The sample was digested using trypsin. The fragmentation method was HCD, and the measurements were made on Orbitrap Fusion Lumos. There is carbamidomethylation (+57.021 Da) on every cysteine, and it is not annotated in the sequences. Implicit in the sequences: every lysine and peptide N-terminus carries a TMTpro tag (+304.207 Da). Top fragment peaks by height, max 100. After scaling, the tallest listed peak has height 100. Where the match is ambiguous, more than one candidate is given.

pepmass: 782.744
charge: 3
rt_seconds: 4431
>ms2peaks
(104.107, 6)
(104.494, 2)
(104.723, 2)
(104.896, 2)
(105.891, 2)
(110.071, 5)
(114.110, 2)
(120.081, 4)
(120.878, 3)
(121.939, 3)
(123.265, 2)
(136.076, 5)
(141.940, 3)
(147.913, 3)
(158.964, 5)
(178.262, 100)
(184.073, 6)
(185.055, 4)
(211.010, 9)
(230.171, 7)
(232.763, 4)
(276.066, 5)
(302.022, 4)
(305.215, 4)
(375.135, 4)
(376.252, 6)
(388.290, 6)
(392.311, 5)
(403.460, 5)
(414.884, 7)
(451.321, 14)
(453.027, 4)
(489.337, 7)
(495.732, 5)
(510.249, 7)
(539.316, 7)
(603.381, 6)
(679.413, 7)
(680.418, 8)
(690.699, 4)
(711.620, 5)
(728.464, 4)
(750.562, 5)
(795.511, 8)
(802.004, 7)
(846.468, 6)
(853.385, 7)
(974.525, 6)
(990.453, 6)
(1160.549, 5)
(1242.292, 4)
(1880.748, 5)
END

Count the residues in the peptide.
18 residues.

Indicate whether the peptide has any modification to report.
Yes. On the peptide: deamidation on N14.

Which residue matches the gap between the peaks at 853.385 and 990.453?
Delta = 137.068; match: histidine (H) (residue mass 137.059).

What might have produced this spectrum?
  ALNQDQVIAVHIDN[Deamidated]GFMR (confidence 95%)

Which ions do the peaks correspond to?
| m/z | ion |
|---|---|
| 489.337 | b2 |
| 510.249 | y4 |
| 853.385 | y7 |
| 990.453 | y8 |
| 974.525 | b6 |
| 846.468 | b5 |
| 376.252 | b1 |
| 603.381 | b3 |
| 110.071 | Imm-H |
| 1160.549 | y10 |
| 495.732 | y8++ |
| 120.081 | Imm-F |
| 305.215 | tag ion |

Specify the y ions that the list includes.
y4, y7, y8 and y10.

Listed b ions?
b1, b2, b3, b5 and b6.

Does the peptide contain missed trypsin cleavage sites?
None present.

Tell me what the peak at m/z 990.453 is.
Ion: y8. m/z: 990.453. Corresponds to the last 8 residues (HIDNGFMR), charge 1+.